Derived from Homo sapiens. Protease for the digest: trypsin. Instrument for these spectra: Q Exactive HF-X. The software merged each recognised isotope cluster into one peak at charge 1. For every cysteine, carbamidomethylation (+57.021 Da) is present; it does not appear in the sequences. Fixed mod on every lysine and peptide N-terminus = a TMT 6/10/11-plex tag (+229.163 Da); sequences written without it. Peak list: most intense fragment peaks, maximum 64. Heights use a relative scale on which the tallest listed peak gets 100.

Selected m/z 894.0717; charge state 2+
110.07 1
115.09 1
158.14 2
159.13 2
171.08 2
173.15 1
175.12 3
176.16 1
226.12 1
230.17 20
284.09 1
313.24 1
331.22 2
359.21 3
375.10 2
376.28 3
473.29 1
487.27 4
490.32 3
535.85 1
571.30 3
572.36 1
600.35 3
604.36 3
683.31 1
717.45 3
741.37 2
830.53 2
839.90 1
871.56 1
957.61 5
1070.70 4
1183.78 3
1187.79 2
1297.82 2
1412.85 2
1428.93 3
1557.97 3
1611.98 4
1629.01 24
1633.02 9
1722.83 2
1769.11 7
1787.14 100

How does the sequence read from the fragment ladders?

Neutral mass 1786.129 Da (precursor m/z 894.0717, 2+).

y ions read from the C-terminal end; the starting point is water plus a proton (19.018):
y1 376.28: +357.26 = K(+229.16)
y2 490.32: +114.04 = N
y3 604.36: +114.04 = N
y4 717.45: +113.09 = L/I
y5 830.53: +113.08 = L/I
y6 1187.79: +357.26 = K(+229.16)
y8 1428.93: +241.14 = tentatively L/I + Q, order unknown
Gap between the last y ion and the whole peptide (MH+): 358.21 = E with the terminal +229.16

b ladder, starting at 1.007 for a proton, read from the N-terminus:
b1 359.21: +358.20 = E with the terminal +229.16
b2 487.27: +128.06 = Q
b3 600.35: +113.08 = L/I
b4 957.61: +357.26 = K(+229.16)
b5 1070.70: +113.09 = L/I
b6 1183.78: +113.08 = L/I
b7 1297.82: +114.04 = N
From the final b ion to the whole peptide (MH+ minus water): 471.31 = tentatively K(+229.16) + N, order unknown

The matched sequence, EQIKLLNNK, has a theoretical mass of 1786.129 Da. Caveat: nothing in these steps tells L from I.

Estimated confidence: 0.99
Assignments: 1787.14 -> parent, 230.17 -> whole tag, 957.61 -> b4, 1070.70 -> b5, 487.27 -> b2, 604.36 -> y3, 1428.93 -> y8, 359.21 -> b1, 376.28 -> y1, 600.35 -> b3, 490.32 -> y2, 1183.78 -> b6, 717.45 -> y4, 830.53 -> y5, 1297.82 -> b7, 1187.79 -> y6, 331.22 -> a1, 572.36 -> a3, 473.29 -> y2-NH3, 535.85 -> b5++